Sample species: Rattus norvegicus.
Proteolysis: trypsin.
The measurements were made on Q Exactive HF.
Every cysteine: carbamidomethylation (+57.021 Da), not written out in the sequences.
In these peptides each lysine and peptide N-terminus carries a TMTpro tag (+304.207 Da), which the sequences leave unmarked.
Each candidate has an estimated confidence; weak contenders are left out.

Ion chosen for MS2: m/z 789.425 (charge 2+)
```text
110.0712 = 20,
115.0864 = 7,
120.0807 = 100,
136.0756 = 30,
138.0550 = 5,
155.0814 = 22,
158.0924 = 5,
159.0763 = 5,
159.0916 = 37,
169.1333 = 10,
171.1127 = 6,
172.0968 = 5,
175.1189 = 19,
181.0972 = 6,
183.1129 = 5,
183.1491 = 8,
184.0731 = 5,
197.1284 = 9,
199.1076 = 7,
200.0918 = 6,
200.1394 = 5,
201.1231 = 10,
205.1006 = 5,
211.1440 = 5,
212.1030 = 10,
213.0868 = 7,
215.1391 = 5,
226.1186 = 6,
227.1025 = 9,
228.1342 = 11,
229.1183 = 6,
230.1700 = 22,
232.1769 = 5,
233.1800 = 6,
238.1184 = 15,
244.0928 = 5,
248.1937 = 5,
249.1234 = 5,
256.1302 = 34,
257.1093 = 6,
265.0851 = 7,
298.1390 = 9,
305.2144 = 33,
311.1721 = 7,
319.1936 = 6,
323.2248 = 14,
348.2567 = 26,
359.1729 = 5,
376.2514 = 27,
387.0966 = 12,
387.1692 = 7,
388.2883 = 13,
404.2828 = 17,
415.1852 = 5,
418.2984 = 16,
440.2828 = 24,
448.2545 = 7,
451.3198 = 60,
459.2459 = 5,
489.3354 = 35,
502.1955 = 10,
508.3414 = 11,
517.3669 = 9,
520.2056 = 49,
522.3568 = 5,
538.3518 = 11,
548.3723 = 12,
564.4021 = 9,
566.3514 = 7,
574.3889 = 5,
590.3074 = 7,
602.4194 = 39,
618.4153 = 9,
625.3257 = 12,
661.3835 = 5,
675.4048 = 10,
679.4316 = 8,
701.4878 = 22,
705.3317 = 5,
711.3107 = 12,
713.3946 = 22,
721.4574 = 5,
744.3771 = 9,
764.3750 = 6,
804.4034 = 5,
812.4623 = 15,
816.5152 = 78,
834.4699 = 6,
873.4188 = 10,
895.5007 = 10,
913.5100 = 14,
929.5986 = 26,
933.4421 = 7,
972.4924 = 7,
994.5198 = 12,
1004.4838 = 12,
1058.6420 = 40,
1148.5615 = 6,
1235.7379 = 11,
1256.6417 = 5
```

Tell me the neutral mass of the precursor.
The m/z less the proton mass (1.00728), all multiplied by 2, is 1576.835 Da.

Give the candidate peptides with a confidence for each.
  AILVDLEPGTMD (99%)

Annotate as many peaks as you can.
y2	265.0851
y5	520.2056
b1	376.2514
b2	489.3354
b3	602.4194
b4	701.4878
b5	816.5152
b6	929.5986
b7	1058.6420
y5-H2O	502.1955
a1	348.2567
int. PGT-H2O	238.1184
int. PGT	256.1302
int. PGTM	387.1692
whole tag	305.2144